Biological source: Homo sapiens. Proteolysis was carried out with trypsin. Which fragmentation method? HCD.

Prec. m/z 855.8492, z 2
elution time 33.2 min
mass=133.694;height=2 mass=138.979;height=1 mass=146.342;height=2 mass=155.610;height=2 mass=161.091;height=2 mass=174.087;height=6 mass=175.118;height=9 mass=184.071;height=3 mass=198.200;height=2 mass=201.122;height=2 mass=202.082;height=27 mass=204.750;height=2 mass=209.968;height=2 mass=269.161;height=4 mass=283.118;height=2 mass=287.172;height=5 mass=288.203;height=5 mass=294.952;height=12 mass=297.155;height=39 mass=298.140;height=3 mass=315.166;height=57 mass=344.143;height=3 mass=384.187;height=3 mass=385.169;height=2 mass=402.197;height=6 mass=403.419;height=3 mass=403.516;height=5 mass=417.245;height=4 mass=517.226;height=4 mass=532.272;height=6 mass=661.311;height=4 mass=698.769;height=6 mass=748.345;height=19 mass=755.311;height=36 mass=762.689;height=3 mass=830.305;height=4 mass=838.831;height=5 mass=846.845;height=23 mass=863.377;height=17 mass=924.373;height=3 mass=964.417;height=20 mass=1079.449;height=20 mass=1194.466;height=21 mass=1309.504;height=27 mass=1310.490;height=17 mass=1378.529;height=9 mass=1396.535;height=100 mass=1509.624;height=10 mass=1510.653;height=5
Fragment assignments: a2 at 174.087, y1 at 175.118, b2-H2O at 184.071, SI internal at 201.122, b2 at 202.082, a3 at 287.172, y2 at 288.203, b3-H2O at 297.155, b3-NH3 at 298.140, b3 at 315.166, b4-H2O at 384.187, b4-NH3 at 385.169, b4 at 402.197, y3 at 417.245, b5 at 517.226, y4 at 532.272, y5 at 661.311, y12²⁺ at 698.769, y6 at 748.345, y13²⁺ at 755.311, b8-H2O at 830.305, precursor-H2O²⁺ at 846.845, y7 at 863.377, y8 at 964.417, y9 at 1079.449, y10 at 1194.466, y11 at 1309.504, y12-H2O at 1378.529, y12 at 1396.535, y13 at 1509.624
First choice: NSISDDDTDSEDELR
Probability correct: 99%
Other candidates: nothing close
Formula: C65H103N19O35; Matched intensity: 87%; Protein match: Nucleolar protein 8 (NOL8, Q76FK4); Position in protein: 295-309; Species: Homo sapiens; Precursor neutral mass: 1709.684 Da